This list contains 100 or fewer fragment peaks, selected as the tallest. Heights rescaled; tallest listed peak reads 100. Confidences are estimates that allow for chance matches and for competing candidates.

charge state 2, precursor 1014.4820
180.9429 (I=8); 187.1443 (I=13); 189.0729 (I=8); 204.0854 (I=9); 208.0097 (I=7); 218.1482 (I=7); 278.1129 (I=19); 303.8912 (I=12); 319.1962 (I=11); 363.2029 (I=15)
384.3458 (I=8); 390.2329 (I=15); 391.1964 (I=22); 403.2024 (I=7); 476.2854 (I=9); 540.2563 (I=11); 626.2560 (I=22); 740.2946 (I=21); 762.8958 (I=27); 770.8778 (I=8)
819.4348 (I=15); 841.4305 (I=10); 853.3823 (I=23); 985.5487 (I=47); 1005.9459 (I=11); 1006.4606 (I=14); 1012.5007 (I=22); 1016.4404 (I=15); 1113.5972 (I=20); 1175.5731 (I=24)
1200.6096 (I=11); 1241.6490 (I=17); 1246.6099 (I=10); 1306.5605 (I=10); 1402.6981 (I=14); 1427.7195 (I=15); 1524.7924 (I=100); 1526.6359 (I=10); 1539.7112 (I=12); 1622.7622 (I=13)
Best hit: [Gln->pyro-Glu]-QYDVHNLYGYSMAIATAK
Reliability: 90%
Modified residues: cyclisation to pyroglutamate on the N-terminus; Theoretical neutral mass: 2026.9459 Da; Precursor mass error: +1.8 ppm; Matched intensity: 30%; Bond coverage: 7 of 17; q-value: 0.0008; Stretches of unproven order: Q1-H5, G9-I14, A17-K18
Matched peaks: 1175.5731 is y11, 853.3823 is b7, 391.1964 is NLY internal, 1012.5007 is y10, 626.2560 is b5, 740.2946 is b6, 390.2329 is y4, 1016.4404 is b8, 1402.6981 is y13, 319.1962 is y3, 403.2024 is SMAI internal, 218.1482 is y2

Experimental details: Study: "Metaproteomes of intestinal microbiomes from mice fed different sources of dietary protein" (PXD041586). The sample: strain: C57BL/6J; material: feces; treatment: 20% casein protein diet. Digestion was done with trypsin. Fragmentation: HCD; instrument: Q Exactive HF.